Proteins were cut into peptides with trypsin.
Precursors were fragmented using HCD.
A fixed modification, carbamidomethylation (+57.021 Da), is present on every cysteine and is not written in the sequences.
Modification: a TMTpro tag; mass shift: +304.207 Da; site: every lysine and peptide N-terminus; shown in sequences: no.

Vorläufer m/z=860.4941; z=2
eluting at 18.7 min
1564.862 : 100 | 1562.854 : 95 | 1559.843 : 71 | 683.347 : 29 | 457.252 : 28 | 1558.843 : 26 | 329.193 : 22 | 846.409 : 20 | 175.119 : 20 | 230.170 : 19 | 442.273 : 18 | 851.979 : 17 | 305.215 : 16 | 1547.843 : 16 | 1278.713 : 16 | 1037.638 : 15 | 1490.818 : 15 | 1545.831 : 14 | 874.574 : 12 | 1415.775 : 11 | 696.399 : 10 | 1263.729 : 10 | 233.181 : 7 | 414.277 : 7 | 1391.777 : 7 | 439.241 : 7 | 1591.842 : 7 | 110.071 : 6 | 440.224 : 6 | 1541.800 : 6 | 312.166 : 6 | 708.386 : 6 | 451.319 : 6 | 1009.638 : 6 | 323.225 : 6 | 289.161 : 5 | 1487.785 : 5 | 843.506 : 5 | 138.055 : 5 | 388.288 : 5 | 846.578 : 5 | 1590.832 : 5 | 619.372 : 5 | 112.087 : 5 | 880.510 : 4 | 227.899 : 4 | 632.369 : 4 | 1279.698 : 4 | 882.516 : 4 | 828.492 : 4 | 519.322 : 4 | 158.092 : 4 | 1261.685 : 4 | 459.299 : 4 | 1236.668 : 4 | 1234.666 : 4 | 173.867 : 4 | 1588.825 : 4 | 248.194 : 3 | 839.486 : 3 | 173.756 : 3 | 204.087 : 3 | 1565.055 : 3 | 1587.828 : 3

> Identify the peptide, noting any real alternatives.
HKYPEQPGR
P(correct): 0.99

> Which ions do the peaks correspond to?
110.071 (immonium H); 112.087 (immonium R-NH3); 158.092 (y1-NH3); 175.119 (y1); 305.215 (whole tag); 312.166 (y3-NH3); 329.193 (y3); 414.277 (a1); 439.241 (y4-H2O); 440.224 (y4-NH3); 442.273 (b1); 457.252 (y4); 632.369 (b5^2+); 683.347 (y6); 696.399 (b6^2+); 846.409 (y7); 846.578 (a2); 851.979 (prec-NH3^2+); 874.574 (b2); 1009.638 (a3); 1037.638 (b3); 1261.685 (y8-NH3); 1263.729 (b5); 1278.713 (y8)